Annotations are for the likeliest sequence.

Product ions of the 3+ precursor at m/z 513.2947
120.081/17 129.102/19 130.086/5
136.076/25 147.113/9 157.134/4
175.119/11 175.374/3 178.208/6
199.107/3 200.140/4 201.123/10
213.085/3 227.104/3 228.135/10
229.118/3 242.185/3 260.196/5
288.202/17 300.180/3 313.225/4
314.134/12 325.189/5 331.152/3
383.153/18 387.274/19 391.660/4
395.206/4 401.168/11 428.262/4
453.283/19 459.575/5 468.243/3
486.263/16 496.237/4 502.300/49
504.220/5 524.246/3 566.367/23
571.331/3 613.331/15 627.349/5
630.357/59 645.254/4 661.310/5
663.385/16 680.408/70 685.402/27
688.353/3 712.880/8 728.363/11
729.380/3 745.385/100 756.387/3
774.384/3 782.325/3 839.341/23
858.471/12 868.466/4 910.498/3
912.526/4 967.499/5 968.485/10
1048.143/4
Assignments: 175.12 y_1 | 200.14 internal LN-CO | 201.12 internal ID-CO | 228.14 internal LN | 229.12 internal ID | 242.19 b_2 | 288.20 y_2 | 325.19 internal LGPG | 387.27 y_3 | 453.28 b_5 | 502.30 y_4 | 566.37 b_6 | 613.33 y_5-NH3 | 630.36 y_5 | 663.39 b_7-NH3 | 680.41 b_7 | 728.36 y_6-NH3 | 745.39 y_6 | 858.47 y_7
Peptide call: KLGPGLNIDQDVIR - 0.99
Mods: none
Calculated monoisotopic mass: 1536.8624 Da
Mass error: -0.1 ppm
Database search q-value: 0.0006
Cleavage: one end was not made by the enzyme
Order not shown by the fragments: K1-L2, G3-G5

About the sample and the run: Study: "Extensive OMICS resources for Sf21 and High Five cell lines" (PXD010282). Species listed for the study: Spodoptera frugiperda and Trichoplusia ni. Experimental condition: strain: High Five; material: cells; extract: tryptic peptides, high pH reversed-phase prefractionated; method: MaxQuant Andromeda peak list, HCD FTMS. Protease for the digest: trypsin. Note that fragments of known charge are reported as if singly charged.